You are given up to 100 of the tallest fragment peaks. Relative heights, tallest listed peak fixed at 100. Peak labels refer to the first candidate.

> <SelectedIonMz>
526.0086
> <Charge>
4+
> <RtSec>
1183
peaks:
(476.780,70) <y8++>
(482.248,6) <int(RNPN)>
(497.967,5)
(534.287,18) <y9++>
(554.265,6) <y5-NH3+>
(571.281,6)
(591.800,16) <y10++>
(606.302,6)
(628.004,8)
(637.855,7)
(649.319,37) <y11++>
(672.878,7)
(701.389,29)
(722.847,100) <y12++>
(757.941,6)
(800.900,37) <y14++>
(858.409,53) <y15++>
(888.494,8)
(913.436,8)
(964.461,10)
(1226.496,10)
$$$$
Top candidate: ATNVDGVFDDDPKRNPNAR [90%]
Modifications: none
Calculated mass: 2099.9984 Da
Intensity explained: 76%
Backbone bonds with an ion: 7 of 18
Precursor neutral mass: 2100.005 Da

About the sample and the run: The sample material stems from Arabidopsis thaliana. Sample details: material: rosette leaf, StrepTactin affinity eluate. Digestion protease: trypsin. Which instrument? Q Exactive.